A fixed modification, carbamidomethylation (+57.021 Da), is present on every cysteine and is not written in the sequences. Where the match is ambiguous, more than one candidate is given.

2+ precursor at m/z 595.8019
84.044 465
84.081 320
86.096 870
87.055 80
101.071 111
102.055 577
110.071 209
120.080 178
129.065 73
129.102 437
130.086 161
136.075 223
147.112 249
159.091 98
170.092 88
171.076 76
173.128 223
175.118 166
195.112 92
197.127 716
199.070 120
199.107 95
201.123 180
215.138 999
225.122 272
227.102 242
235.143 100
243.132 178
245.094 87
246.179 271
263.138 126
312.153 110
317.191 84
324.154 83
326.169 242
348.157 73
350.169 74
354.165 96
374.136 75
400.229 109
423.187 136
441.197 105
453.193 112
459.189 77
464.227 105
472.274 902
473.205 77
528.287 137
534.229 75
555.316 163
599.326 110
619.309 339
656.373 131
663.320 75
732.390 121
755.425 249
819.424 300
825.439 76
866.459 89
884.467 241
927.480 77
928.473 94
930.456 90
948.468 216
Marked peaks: y1 +K 147.112; y2 +V 246.179; y4 +PE 472.274; y5 +M(ox) 619.309; y6 +I 732.390; y7 +S 819.424; y8 +E 948.468; b2 +EL 243.132; y1-H2O 129.102; y1-NH3 130.086; y7-CH4SO 755.425; y8-CH4SO 884.467; y8-H2O 930.456; b2-H2O 225.122; b3-H2O 354.165; b4-H2O 441.197; a1 102.055; a2 215.138; SI-CO internal 173.128; PE-CO internal 199.107; SI internal 201.123; PE internal 227.102; M(ox)P internal 245.094; PEV internal 326.169; SIM(ox) internal 348.157; M(ox)PE internal 374.136; M(ox)PEV internal 473.205; Imm-E-H2O 84.044; Imm-K-NH3 84.081; Imm-L/I 86.096
Likeliest peptide: ELESIM(ox)PEVK - 99%
Modified residues: oxidation on M6
Chemical formula: C51H87N11O19S
Calculated mass: 1189.5900 Da
Explained intensity: 67%
Bonds covered: 7 of 9
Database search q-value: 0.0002

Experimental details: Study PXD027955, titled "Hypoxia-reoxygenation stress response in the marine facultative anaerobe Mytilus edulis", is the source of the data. Sample from Mytilus edulis. Experimental condition: material: digestive gland mitochondria; extract: phosphoprotein enrichment; treatment: normoxic control. enzyme=trypsin. MS/MS acquired on Q Exactive.